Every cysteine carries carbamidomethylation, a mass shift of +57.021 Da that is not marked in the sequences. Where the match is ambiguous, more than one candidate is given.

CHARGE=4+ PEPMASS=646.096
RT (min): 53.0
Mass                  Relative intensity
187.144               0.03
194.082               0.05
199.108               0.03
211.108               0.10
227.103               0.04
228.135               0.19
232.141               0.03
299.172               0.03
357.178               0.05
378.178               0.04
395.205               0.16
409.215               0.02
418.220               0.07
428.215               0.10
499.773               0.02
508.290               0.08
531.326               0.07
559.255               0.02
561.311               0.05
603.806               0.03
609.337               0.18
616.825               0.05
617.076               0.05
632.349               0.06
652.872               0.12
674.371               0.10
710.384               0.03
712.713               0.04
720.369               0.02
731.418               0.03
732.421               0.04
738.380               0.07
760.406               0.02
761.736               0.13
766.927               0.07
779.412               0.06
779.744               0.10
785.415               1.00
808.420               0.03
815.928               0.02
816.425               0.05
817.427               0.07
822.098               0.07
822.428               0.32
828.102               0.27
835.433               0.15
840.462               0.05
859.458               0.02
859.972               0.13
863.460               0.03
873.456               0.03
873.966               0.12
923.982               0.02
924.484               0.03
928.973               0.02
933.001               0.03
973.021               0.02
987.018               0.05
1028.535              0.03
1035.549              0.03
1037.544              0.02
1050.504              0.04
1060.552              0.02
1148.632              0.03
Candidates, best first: {"VQAFDRNAFLDRLSLPETIYGR": 0.99}
Modifications: none | Elemental formula: C116H181N33O34 | Monoisotopic mass: 2580.3449 Da | Matched intensity: 68% | Cleavages seen: 19 of 21 | Species: Candidatus Nitrospira | Precursor neutral mass: 2580.355 Da
Peak annotations:
m/z 199.108: internal-PE-CO
m/z 211.108: b2-NH3
m/z 227.103: internal-PE
m/z 228.135: b2
m/z 232.141: y2
m/z 299.172: b3
m/z 378.178: y3-NH3
m/z 395.205: y3
m/z 409.215: y7-H2O(2+)
m/z 418.220: y7(2+)
m/z 508.290: y4
m/z 609.337: y5
m/z 652.872: y11(2+)
m/z 674.371: y17(3+)
m/z 710.384: y12(2+)
m/z 712.713: y18(3+)
m/z 720.369: y6-H2O
m/z 738.380: y6
m/z 761.736: y19(3+)
m/z 766.927: y13(2+)
m/z 785.415: y20(3+)
m/z 808.420: b14-H2O(2+)
m/z 817.427: b14(2+)
m/z 828.102: y21(3+)
m/z 835.433: y7
m/z 840.462: y14(2+)
m/z 873.966: b15(2+)
m/z 924.484: y16-NH3(2+)
m/z 933.001: y16(2+)
m/z 987.018: b17(2+)
m/z 1028.535: b18-H2O(2+)
m/z 1035.549: y9
m/z 1037.544: b18(2+)
m/z 1148.632: y10

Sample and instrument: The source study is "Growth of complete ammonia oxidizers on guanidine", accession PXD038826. The biological material was derived from Candidatus Nitrospira inopinata. Proteomics of the comammox bacterium Nitrospira inopinata grown on guanidine or ammonium as sole substrate. The design compares protein expression between the two substrate treatments, with replicate cultures. The peptides come from proteins digested with trypsin. The spectra come from Q Exactive HF, and fragmentation was by HCD.